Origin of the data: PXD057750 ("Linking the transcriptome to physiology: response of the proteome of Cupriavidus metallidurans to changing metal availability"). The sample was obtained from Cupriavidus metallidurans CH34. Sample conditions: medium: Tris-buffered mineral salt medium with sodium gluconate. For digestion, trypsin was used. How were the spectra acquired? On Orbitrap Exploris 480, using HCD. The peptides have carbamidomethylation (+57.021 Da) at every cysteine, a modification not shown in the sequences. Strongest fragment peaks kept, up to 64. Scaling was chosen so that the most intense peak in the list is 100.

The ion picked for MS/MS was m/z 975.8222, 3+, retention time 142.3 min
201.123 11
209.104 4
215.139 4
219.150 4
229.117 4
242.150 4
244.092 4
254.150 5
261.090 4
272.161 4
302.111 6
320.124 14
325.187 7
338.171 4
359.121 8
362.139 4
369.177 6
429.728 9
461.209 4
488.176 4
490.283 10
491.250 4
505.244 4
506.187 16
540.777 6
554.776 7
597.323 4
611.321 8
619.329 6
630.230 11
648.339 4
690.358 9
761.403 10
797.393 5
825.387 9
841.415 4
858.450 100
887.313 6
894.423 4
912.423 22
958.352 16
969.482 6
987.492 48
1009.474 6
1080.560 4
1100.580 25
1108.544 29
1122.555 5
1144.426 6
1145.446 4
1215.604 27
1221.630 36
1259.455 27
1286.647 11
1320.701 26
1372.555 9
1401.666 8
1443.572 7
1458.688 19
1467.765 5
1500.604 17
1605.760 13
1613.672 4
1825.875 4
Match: VTMELGGHSPVLVFGDADIEPAAEMLAR [very strong]
PTMs: none; Elemental formula: C128H205N33O41S2; Calculated monoisotopic mass: 2924.4412 Da; Error: +1.2 ppm; Intensity explained: 73%; Backbone bonds with an ion: 19 of 27; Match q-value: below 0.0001; Residues the ladder does not order: V1-T2, M3-E4, L5-H8, M25-R28
Fragment matches:
201.123 11 b(2)
209.104 4 unknown
215.139 4 unknown
219.150 4 unknown
229.117 4 int. DI
242.150 4 unknown
244.092 4 int. GDA
254.150 5 unknown
261.090 4 int. ME
272.161 4 unknown
302.111 6 unknown
320.124 14 int. FGD
325.187 7 unknown
338.171 4 unknown
359.121 8 int. GDAD
362.139 4 int. TME
369.177 6 int. EPAA
429.728 9 y(8)^2
461.209 4 b(4)
488.176 4 unknown
490.283 10 y(4)
491.250 4 unknown
505.244 4 b(10)^2
506.187 16 unknown
540.777 6 unknown
554.776 7 b(11)^2
597.323 4 unknown
611.321 8 b(12)^2
619.329 6 y(5)
630.230 11 unknown
648.339 4 unknown
690.358 9 y(6)
761.403 10 y(7)
797.393 5 a(8)
825.387 9 b(8)
841.415 4 y(8)-NH3
858.450 100 y(8)
887.313 6 unknown
894.423 4 b(9)-H2O
912.423 22 b(9)
958.352 16 unknown
969.482 6 y(9)-H2O
987.492 48 y(9)
1009.474 6 b(10)
1080.560 4 unknown
1100.580 25 y(10)
1108.544 29 b(11)
1122.555 5 unknown
1144.426 6 unknown
1145.446 4 unknown
1215.604 27 y(11)
1221.630 36 b(12)
1259.455 27 unknown
1286.647 11 y(12)
1320.701 26 b(13)
1372.555 9 unknown
1401.666 8 y(13)
1443.572 7 unknown
1458.688 19 y(14)
1467.765 5 b(14)
1500.604 17 unknown
1605.760 13 y(15)
1613.672 4 unknown
1825.875 4 b(18)